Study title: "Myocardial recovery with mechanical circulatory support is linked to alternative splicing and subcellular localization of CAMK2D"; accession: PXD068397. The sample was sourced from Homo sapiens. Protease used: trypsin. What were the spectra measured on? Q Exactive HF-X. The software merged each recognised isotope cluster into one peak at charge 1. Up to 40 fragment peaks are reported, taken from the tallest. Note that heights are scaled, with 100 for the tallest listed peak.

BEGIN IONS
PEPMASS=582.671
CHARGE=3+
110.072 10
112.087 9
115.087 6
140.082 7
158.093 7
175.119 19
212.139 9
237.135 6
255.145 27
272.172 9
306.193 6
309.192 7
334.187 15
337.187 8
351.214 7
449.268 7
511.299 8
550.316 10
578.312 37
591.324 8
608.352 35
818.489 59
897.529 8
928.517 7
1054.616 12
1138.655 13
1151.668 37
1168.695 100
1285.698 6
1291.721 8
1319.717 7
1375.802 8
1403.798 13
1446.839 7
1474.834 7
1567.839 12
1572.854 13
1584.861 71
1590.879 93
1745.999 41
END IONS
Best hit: [TMTpro]-SGEPPRPLPPAAPR
Confidence in the match: high, 99%
Chemical formula: C72[13C]7H129N21[15N]2O21 | Theoretical neutral mass: 1744.9909 Da | Cleavages seen: 8 of 13 | Taxon: Homo sapiens | Order not fixed by the main ion series: S1-G2, P4-R6, P7-L8, P10-A11
Ions assigned: 175.119: y1, 272.172: y2, 511.299: y5, 608.352: y6, 818.489: y8, 1168.695: y11, 449.268: b2, 578.312: b3, 928.517: b6, 1138.655: b8, 1403.798: b11, 1474.834: b12, 158.093: y1-NH3, 255.145: y2-NH3, 591.324: y6-NH3, 1054.616: y10-NH3, 1151.668: y11-NH3, 550.316: a3, 1375.802: a11, 1446.839: a12, 1745.999: prec, 337.187: int. PPAA, 351.214: int. PPR, 112.087: imm. R-NH3